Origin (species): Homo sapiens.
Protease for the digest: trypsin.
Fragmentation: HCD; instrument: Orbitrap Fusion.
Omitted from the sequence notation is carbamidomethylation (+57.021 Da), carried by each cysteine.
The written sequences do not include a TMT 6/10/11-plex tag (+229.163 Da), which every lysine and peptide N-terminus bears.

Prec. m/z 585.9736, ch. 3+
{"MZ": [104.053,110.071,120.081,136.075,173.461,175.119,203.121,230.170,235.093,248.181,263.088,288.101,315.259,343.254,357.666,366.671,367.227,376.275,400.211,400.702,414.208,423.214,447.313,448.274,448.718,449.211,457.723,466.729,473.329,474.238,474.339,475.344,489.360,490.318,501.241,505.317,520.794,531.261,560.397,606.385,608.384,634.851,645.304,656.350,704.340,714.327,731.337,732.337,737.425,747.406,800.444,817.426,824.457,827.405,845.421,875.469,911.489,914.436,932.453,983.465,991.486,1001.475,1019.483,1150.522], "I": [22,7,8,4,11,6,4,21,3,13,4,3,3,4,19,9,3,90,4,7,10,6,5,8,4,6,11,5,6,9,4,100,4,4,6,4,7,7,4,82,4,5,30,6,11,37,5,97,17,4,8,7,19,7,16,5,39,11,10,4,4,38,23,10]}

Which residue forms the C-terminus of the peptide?
Lysine, symbol K.

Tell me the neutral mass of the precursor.
1754.899 Da; that is (m/z − 1.00728) times 3.

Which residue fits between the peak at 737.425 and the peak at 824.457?
The distance between the peaks is 87.032, which fits the residue mass of serine (S), 87.032.

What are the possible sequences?
EDGNSISSMMVK, confident, 99%

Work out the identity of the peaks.
376.275: y1 +K, 475.344: y2 +V, 606.385: y3 +M, 737.425: y4 +M, 824.457: y5 +S, 911.489: y6 +S, 474.238: b2 +ED, 531.261: b3 +G, 645.304: b4 +N, 732.337: b5 +S, 845.421: b6 +I, 932.453: b7 +S, 1019.483: b8 +S, 1150.522: b9 +M, 714.327: b5-H2O, 827.405: b6-H2O, 914.436: b7-H2O, 1001.475: b8-H2O, 704.340: a5, 817.426: a6, 991.486: a8, 235.093: int MM-CO, 263.088: int MM, 104.053: Imm-M, 230.170: intact tag

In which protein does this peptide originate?
Solute carrier family 15 member 2 (SLC15A2, Q16348), residues 493 to 504.

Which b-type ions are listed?
b2, b3, b4, b5, b6, b7, b8 and b9.